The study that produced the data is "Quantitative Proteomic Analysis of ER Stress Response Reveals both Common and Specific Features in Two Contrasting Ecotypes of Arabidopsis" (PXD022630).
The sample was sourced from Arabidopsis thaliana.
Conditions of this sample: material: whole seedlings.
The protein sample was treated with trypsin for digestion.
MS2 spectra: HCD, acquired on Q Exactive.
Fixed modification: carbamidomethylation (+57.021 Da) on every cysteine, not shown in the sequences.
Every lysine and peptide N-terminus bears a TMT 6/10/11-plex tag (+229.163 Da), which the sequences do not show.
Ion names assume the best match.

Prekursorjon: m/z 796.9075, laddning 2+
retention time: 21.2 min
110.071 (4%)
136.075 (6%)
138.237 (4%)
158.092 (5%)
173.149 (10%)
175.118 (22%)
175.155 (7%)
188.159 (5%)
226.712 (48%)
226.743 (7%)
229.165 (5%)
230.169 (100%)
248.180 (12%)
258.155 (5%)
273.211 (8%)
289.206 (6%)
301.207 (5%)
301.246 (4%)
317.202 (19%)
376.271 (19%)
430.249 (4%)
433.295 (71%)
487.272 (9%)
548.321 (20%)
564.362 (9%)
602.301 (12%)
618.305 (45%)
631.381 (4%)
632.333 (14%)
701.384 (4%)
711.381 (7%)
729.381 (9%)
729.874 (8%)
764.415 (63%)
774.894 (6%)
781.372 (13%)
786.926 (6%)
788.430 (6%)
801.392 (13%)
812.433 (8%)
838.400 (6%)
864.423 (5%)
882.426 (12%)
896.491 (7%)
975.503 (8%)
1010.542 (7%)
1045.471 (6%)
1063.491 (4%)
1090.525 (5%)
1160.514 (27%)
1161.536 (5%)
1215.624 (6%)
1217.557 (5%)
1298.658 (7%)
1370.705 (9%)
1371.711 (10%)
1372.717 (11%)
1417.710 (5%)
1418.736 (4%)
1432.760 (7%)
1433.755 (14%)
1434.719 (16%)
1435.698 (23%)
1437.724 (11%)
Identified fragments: 136.075: imm. Y, 230.169: whole tag, 289.206: a1, 317.202: b1, 376.271: y1, 433.295: y2, 548.321: y3, 618.305: b3, 711.381: y4, 781.372: b4, 812.433: y5, 864.423: b5-H2O, 882.426: b5, 975.503: y6, 1045.471: b6, 1090.525: y7, 1160.514: b7, 1161.536: b7 iso1, 1217.557: b8
Best match: SWDYTYDGK (confidence 90%)
PTMs: only the fixed ones | Elemental formula: C68[13C]8H107N13[15N]2O22 | Calculated monoisotopic mass: 1591.7924 Da | Bond coverage: 8 of 8 | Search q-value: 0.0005 | Source protein: AT4G23670 protein (At4g23670, Q9SUR0) | Organism: Arabidopsis thaliana | Observed mass: 1591.800 Da | Order taken from the database: none